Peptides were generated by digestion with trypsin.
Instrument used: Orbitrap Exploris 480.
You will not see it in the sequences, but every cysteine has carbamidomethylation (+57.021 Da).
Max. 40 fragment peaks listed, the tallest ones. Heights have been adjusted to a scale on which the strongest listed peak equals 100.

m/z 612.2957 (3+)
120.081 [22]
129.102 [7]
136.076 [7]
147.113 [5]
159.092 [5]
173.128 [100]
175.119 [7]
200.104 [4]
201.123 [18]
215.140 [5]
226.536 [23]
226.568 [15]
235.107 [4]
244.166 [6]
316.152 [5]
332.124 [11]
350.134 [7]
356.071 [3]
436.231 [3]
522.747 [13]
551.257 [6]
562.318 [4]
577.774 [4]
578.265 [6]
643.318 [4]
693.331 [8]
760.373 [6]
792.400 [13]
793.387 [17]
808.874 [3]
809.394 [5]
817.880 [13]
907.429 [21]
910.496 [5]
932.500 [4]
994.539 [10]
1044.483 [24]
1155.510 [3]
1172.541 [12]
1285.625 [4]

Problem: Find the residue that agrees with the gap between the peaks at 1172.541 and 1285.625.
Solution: The gap equals 113.084 and corresponds to leucine or isoleucine (L/I), which has a residue mass of 113.084.

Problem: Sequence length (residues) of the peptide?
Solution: Residue count: 15.

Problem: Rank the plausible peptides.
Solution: SLDSFLQHDVQEFNR
Match confidence: high

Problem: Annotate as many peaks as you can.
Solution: a2 (173.128); y8 (1044.483); imm. F (120.081); y7 (907.429); b2 (201.123); y8^2 (522.747); y6 (792.400); y13^2 (817.880); y9 (1172.541); internal DSF-18 (332.124); y5 (693.331); internal DSF (350.134); y1 (175.119); y12^2 (760.373); y9-17^2 (578.265); b3 (316.152); y10^2 (643.318); y9-18^2 (577.774); y10 (1285.625); internal SF (235.107); y3 (436.231); y9-17 (1155.510); y13-18^2 (808.874)